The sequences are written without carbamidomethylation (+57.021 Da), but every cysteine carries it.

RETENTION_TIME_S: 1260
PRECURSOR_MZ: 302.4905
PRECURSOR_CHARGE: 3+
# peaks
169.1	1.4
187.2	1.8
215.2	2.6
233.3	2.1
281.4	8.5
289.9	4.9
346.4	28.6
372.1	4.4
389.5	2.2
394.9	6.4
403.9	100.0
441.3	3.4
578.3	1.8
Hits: {"VDLHFM(+15.99)K": "99%"}
Mods: oxidation on M6
Calculated mass: 904.4477 Da
Mass error: +2.2 ppm
Matched intensity: 95%
Cleavages seen: 4 of 6
Order not shown by the fragments: F5-K7
Annotation:
187.2 → a2+
215.2 → b2+
233.3 → b4++
281.4 → y4-NH3++
289.9 → y4++
346.4 → y5++
394.9 → y6-H2O++
403.9 → y6++
441.3 → y3+
578.3 → y4+

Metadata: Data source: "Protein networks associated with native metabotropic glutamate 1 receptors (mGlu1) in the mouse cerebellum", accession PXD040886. Sample source (organism): Mus musculus. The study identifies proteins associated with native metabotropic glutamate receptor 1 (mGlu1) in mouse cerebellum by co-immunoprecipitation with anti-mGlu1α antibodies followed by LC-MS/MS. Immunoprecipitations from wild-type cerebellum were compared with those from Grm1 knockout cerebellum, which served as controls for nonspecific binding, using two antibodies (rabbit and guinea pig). Protease used: trypsin. The spectra come from LTQ Orbitrap, and fragmentation was by CID. The fragment scans are low resolution (about ±0.5 m/z).